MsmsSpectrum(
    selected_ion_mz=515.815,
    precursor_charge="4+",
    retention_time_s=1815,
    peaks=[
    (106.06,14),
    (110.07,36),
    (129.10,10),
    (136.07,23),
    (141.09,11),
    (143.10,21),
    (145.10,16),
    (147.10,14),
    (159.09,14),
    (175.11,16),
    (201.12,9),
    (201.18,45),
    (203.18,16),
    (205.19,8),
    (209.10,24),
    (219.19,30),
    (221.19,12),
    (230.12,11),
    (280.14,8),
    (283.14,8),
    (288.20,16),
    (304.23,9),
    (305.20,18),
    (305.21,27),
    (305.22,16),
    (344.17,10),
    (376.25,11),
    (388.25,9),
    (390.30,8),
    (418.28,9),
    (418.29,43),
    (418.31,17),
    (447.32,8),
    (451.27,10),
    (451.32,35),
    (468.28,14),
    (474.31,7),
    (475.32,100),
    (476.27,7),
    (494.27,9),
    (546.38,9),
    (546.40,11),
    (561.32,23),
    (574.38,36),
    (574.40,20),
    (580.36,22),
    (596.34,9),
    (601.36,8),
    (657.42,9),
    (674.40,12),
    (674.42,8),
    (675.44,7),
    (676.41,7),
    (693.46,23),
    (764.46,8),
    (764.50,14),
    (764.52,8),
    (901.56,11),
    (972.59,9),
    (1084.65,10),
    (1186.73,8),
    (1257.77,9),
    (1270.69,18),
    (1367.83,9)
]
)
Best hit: [+304.2054]-LGVTQATIAHALEK[+304.2054]
ID confidence: 99%
Alternatives: none
Modified residues: an iTRAQ 8-plex tag on the N-terminus and an iTRAQ 8-plex tag on K14
Chemical formula: C78[13C]14H158N24[15N]2O26
Intensity explained: 33%
Cleavages seen: 10 of 13
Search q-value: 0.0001
Protein: Sucrose synthase (Ahy_B05g075716, A0A444Z1T8)
Protein positions: 433-446
Species: Arachis hypogaea
What each peak is: 451.32 (y1) | 580.36 (y2) | 693.46 (y3) | 451.27 (y5^2) | 972.59 (y6) | 1257.77 (y9) | 418.29 (b1) | 475.32 (b2) | 574.38 (b3) | 675.44 (b4) | 676.41 (y3-17) | 657.42 (b4-18) | 390.30 (a1) | 447.32 (a2) | 546.40 (a3)

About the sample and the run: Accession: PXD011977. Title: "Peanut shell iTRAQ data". The specimen is from Arachis hypogaea. Recorded for this sample: run type: fraction series; material: shell; extract: high-pH reversed-phase peptide fraction; itraq channels: mixed treatment conditions. Proteolysis was carried out with trypsin. The spectra were recorded on TripleTOF 5600.